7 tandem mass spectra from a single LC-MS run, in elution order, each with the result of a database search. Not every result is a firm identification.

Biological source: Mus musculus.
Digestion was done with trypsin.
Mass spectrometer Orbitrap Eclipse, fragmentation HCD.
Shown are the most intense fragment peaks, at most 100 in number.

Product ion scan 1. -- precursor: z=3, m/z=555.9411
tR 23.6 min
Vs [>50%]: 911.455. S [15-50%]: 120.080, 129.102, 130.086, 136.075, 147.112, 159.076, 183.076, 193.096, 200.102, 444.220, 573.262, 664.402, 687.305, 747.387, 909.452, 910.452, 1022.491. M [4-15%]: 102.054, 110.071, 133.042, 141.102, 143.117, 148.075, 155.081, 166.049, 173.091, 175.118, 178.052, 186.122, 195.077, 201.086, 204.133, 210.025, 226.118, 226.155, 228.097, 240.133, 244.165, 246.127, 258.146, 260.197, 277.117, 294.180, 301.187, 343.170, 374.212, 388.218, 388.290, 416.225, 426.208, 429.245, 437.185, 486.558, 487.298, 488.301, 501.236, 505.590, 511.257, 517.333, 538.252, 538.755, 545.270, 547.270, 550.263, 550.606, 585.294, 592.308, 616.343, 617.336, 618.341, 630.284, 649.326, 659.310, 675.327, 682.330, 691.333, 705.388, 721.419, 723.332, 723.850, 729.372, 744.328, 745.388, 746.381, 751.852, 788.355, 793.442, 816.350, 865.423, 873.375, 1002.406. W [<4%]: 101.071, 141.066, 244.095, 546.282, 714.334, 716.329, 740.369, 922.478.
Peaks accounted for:
ion	m/z
y1 +K	147.112
y2 +L	260.197
y3 +K	388.290
y4 +E	517.333
y5 +F	664.402
y6 +E	793.442
y8^2 +NE[Carbamidomethyl]	547.270
b3 +RGE	343.170
b4 +T	444.220
b5 +E	573.262
b6 +N	687.305
b7 +E[Carbamidomethyl]	873.375
b7^2	437.185
b8 +E	1002.406
y1-H2O	129.102
y1-NH3	130.086
y6-H2O^2	388.218
b4-H2O	426.208
a4	416.225
a5	545.270
a6	659.310
precursor-NH3^3	550.263
immonium E	102.054
immonium F	120.080
Best candidate: RGETENE[Carbamidomethyl]EFEKLK
Probability: 0.65
Alternatives: RGETE[Carbamidomethyl]NEEFEKLK (confidence 0.10)

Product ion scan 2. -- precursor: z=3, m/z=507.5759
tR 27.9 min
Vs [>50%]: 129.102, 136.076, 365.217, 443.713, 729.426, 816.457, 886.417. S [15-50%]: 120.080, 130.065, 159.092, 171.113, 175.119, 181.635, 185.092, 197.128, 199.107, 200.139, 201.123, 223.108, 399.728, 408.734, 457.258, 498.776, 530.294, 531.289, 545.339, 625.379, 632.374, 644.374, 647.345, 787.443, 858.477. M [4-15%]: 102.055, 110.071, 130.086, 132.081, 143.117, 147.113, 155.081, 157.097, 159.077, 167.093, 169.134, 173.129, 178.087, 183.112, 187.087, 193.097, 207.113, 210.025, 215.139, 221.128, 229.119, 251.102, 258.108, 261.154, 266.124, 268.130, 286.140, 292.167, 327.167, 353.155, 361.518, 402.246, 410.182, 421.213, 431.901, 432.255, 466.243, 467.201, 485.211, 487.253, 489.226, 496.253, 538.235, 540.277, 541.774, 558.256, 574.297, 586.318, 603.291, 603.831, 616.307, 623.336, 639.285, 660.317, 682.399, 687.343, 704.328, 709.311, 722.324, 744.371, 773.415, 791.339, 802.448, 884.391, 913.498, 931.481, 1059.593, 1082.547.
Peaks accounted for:
ion	m/z
y1 +R	175.119
y4 +FGS	466.243
y5 +H[Carbamidomethyl]	660.317
y7 +PE	886.417
y7^2	443.713
y9 +PV	1082.547
y9^2	541.774
b2 +YS	251.102
a2	223.108
immonium E	102.055
immonium H	110.071
immonium F	120.080
immonium Y	136.076
Best candidate: YSTSPVPEH[Carbamidomethyl]FGSR
Probability: 0.50
Alternatives: YSTSPVPE[Carbamidomethyl]HFGSR (confidence 0.15)

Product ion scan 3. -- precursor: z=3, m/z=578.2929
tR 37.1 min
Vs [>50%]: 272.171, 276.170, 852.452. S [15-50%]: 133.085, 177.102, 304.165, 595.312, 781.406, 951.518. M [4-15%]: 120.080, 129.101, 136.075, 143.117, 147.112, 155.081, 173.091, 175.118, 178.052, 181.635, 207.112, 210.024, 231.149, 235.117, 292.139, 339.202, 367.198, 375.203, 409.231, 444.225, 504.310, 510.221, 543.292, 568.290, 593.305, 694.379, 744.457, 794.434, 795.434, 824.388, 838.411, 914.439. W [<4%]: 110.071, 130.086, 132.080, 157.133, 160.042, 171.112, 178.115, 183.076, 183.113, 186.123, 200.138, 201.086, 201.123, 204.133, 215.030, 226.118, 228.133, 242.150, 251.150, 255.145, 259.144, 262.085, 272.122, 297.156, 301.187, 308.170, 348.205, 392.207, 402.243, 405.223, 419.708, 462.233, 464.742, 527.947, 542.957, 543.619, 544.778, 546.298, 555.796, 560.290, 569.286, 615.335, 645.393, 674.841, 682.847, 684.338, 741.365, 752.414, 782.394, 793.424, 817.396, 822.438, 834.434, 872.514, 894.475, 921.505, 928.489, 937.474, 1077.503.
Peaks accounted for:
ion	m/z
y1 +R	175.118
y2 +P	272.171
y3 +D[Carbamidomethyl]	444.225
y6 +PEA	741.365
y7 +P	838.411
y7^2	419.708
y9^2 +HL	544.778
y10^2 +P	593.305
y11^2 +Y	674.841
b2 +EA	201.086
b3 +A	272.122
b7	782.394
y2-NH3	255.145
y14-H2O^2	793.424
b2-H2O	183.076
b4-H2O	367.198
a2	173.091
immonium H	110.071
immonium Y	136.075
Best candidate: EAALYPHLPPEAD[Carbamidomethyl]PR
Probability: 0.70
Alternatives: none in contention

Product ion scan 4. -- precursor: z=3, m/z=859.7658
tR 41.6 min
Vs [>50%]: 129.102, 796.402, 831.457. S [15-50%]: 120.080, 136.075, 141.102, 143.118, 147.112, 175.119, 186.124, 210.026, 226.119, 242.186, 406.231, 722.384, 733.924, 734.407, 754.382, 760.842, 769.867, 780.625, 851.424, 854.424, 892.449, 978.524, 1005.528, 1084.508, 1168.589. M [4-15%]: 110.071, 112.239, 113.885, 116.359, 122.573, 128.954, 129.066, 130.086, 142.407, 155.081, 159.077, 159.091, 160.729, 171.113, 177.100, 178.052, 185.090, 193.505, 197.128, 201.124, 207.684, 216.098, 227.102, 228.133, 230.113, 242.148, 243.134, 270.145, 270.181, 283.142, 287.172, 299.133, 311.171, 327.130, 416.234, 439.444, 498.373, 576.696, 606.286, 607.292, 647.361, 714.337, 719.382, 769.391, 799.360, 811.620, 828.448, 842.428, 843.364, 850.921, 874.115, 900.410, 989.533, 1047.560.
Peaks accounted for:
ion	m/z
y1 +K	147.112
y4 +STA	406.231
y6 +LQ	647.361
y7 +S	734.407
y8 +P	831.457
y8^2	416.234
y9 +F	978.524
b1 +[Carbamidomethyl]-K	186.124
b2 +T	287.172
b8	892.449
b9 +I	1005.528
b10 +Y	1168.589
y1-H2O	129.102
y1-NH3	130.086
y2-NH3	201.124
b2-NH3	270.145
internal PQG	283.142
internal PQGPPE	606.286
immonium F	120.080
immonium Y	136.075
Best candidate: [Carbamidomethyl]-KTPQGPPEIYSDTQFPSLQSTAK
Probability: 0.30
Alternatives: K[Carbamidomethyl]TPQGPPEIYSDTQFPSLQSTAK (confidence 0.05)

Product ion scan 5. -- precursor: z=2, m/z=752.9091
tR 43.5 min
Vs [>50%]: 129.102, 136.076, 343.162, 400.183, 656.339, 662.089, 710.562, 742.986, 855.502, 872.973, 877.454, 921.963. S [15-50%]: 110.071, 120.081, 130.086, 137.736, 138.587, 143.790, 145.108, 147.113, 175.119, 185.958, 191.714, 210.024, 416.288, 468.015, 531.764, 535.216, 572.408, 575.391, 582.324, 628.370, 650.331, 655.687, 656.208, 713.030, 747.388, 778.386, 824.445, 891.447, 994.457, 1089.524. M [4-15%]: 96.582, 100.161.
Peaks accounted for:
ion	m/z
y1 +K	147.113
y4 +IGV	416.288
y6 +PD	628.370
y9 +GAV	855.502
b4	343.162
b5 +G	400.183
b7 +LH	650.331
b9 +GA	778.386
b10 +V	877.454
b12 +PD	1089.524
y1-H2O	129.102
y1-NH3	130.086
immonium H	110.071
Best candidate: [Formyl]-GSGLGLHGAVPDIGVK
Probability: 0.35
Alternatives: none in contention

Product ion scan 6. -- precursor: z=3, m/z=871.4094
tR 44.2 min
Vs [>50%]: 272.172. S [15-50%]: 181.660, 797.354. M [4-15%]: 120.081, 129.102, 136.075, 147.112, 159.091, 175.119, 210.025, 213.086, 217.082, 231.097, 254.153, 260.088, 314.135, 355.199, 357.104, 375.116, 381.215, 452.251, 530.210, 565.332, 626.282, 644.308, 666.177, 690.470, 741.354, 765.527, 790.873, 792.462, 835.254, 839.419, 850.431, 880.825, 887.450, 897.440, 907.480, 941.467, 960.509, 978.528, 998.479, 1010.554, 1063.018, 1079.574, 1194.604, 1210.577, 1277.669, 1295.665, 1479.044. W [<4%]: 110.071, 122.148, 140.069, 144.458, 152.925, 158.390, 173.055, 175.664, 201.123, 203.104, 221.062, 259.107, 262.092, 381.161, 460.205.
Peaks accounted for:
ion	m/z
y1 +R	175.119
y2 +P	272.172
y8	897.440
y9 +T	998.479
y13^2	741.354
y17^2	941.467
y19^2 +GW	1063.018
b2 +DG	173.055
b3 +S	260.088
b4 +D	375.116
b4-H2O	357.104
internal DTP	314.135
internal PEK	355.199
internal PQN[Deamidated]GID	626.282
immonium W	159.091
Best candidate: DGSDIGWALDTPEKETPQN[Deamidated]GIDPR
Probability: 0.85
Alternatives: none in contention
Mods: deamidation on N19

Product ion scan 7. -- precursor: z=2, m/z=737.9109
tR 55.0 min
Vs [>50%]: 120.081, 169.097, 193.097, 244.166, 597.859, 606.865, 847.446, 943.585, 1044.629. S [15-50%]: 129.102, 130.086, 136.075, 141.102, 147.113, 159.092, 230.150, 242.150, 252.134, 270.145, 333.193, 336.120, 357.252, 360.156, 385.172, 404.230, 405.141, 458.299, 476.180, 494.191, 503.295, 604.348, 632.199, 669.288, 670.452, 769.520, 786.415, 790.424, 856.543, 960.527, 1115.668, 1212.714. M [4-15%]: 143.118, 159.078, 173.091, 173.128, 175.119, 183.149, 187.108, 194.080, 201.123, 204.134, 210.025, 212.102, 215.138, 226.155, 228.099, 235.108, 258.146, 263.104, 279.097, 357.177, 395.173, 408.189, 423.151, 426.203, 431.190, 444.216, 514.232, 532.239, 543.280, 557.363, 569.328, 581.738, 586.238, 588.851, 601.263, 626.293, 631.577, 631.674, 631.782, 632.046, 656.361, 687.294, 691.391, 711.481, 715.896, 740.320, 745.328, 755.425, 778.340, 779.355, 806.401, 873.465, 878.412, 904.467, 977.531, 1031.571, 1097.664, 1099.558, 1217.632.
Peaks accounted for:
ion	m/z
y1 +K	147.113
y2 +P	244.166
y3 +L	357.252
y4 +T	458.299
y5 +V	557.363
y6 +L	670.452
y7 +V	769.520
y8 +S	856.543
y9 +S	943.585
y10 +T	1044.629
y11 +A	1115.668
y12 +P	1212.714
y12^2	606.865
b2 +[Formyl]-SF	263.104
b3 +P	360.156
b4 +A	431.190
b5 +T	532.239
y1-H2O	129.102
y1-NH3	130.086
y2-H2O	226.155
y11-H2O	1097.664
y12-H2O^2	597.859
b5-H2O	514.232
b6-H2O	601.263
a2	235.108
internal PAT-H2O	252.134
internal PAT	270.145
internal PATS	357.177
internal PATSSV	543.280
immonium F	120.081
Best candidate: [Formyl]-SFPATSSVLVTLPK
Probability: 0.85
Alternatives: S[Formyl]FPATSSVLVTLPK (confidence 0.05)
Mods: formylation on the N-terminus